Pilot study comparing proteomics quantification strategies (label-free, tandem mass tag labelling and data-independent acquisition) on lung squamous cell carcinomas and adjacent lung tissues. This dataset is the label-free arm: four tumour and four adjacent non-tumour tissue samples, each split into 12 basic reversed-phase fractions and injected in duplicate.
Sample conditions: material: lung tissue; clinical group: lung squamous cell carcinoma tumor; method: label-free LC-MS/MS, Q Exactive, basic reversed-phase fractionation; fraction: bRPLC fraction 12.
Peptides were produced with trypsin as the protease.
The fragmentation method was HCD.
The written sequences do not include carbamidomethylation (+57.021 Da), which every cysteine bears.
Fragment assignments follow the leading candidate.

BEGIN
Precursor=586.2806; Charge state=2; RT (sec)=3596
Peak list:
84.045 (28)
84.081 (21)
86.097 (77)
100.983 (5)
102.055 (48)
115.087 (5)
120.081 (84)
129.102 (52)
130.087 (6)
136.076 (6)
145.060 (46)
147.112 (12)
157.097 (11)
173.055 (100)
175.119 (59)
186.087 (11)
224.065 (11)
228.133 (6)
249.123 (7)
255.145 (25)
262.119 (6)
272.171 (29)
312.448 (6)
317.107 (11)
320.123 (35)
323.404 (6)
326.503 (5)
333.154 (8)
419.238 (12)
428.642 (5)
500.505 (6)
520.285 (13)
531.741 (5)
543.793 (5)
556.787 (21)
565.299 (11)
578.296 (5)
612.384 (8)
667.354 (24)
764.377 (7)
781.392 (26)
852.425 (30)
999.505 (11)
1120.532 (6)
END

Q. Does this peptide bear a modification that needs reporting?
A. Yes. Reportable: carbamylation on the N-terminus.

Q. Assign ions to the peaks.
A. 175.119 y1+, 272.171 y2+, 419.238 y3+, 520.285 y4+, 667.354 y5+, 781.392 y6+, 999.505 y8+, 173.055 b1+, 320.123 b2+, 255.145 y2-NH3+, 764.377 y6-NH3+, 145.060 a1+, 186.087 AN internal, 249.123 FT internal, 262.119 NF internal, 333.154 FAN internal, 84.045 immonium E-H2O, 102.055 immonium E, 120.081 immonium F

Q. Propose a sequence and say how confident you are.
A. [Carbamyl]-EFANFTFPR, probability 99%

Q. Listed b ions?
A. b1 and b2.

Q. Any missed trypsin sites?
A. It has none.

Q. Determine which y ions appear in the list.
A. y1, y2, y3, y4, y5, y6 and y8.